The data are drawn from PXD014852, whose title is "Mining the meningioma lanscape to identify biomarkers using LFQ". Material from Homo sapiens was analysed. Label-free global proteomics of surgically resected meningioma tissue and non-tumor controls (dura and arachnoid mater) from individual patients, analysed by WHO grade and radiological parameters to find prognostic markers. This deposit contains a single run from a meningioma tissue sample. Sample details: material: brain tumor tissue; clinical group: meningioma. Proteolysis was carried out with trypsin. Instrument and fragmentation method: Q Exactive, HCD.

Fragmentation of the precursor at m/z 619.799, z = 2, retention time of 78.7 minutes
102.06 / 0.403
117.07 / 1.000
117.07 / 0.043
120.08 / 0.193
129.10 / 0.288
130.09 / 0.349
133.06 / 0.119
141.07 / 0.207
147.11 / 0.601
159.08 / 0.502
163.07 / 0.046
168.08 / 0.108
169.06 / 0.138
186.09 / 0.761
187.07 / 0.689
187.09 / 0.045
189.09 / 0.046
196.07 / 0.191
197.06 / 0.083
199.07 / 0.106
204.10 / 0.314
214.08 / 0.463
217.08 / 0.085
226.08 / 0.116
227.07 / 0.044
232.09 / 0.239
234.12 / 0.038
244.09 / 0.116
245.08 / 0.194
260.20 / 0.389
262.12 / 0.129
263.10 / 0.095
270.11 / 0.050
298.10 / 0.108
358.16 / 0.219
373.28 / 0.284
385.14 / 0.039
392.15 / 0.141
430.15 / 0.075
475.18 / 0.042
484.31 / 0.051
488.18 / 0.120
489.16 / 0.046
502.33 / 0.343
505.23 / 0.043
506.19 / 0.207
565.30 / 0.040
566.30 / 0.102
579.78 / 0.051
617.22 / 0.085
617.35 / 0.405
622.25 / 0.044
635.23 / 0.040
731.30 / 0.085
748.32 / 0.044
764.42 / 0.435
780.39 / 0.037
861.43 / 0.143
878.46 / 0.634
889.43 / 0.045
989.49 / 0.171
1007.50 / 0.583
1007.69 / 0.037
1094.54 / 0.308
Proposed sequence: (+57.02)-SSENFDELLK [85%]
Modifications: carbamidomethylation on the N-terminus; Formula: C53H83N13O21; Theoretical neutral mass: 1237.5826 Da; Share of listed intensity explained: 70%; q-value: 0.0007
Ions assigned:
m/z 102.06: E immonium
m/z 117.07: a1
m/z 120.08: F immonium
m/z 129.10: y1-H2O
m/z 130.09: y1-NH3
m/z 147.11: y1
m/z 189.09: int(SE-CO)
m/z 199.07: int(SE-H2O)
m/z 204.10: a2
m/z 214.08: b2-H2O
m/z 217.08: int(SE)
m/z 226.08: int(EN-H2O)
m/z 227.07: int(DE-H2O)
m/z 232.09: b2
m/z 234.12: int(NF-CO)
m/z 244.09: int(EN)
m/z 245.08: int(DE)
m/z 260.20: y2
m/z 262.12: int(NF)
m/z 263.10: int(FD)
m/z 358.16: int(DEL)
m/z 373.28: y3
m/z 392.15: int(FDE)
m/z 475.18: b4
m/z 484.31: y4-H2O
m/z 502.33: y4
m/z 505.23: int(FDEL)
m/z 506.19: int(ENFD)
m/z 617.35: y5
m/z 622.25: b5
m/z 764.42: y6
m/z 861.43: y7-NH3
m/z 878.46: y7
m/z 989.49: y8-H2O
m/z 1007.50: y8
m/z 1094.54: y9